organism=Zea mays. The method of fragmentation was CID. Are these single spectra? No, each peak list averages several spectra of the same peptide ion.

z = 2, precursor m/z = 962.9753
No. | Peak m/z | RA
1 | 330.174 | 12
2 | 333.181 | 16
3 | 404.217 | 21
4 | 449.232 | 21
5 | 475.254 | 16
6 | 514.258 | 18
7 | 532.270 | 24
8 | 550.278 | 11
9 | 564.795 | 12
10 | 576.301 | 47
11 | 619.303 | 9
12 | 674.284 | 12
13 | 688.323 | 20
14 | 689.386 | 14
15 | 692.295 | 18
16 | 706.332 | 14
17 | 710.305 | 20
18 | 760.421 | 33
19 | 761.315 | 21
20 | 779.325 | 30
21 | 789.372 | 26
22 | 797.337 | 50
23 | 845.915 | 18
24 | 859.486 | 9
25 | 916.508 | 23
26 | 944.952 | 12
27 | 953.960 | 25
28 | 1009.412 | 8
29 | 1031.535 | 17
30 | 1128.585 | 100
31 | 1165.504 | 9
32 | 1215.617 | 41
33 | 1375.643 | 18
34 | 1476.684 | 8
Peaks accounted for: 333.181 = y3, 404.217 = y4, 475.254 = y5, 576.301 = y6, 689.386 = y7, 760.421 = y8, 859.486 = y9, 916.508 = y10, 1031.535 = y11, 1128.585 = y12, 564.795 = y12^2, 1215.617 = y13, 1375.643 = y14, 688.323 = y14^2, 1476.684 = y15, 789.372 = y16^2, 845.915 = y17^2, 449.232 = b4, 550.278 = b5, 710.305 = b6, 797.337 = b7, 1009.412 = b9, 1165.504 = b11, 330.174 = b3-H2O, 532.270 = b5-H2O, 692.295 = b6-H2O, 779.325 = b7-H2O, 953.960 = parent-H2O^2
Best match: FSLTTC(+57.02)SPN(+0.98)GVAITAAGTR
Confidence: secure
Modifications: carbamidomethylation on C6 and deamidation on N9 | Formula: C81H133N23O29S | Monoisotopic mass: 1923.9360 Da | Explained intensity: 89% | Stretches of unproven order: F1-S2, G17-R19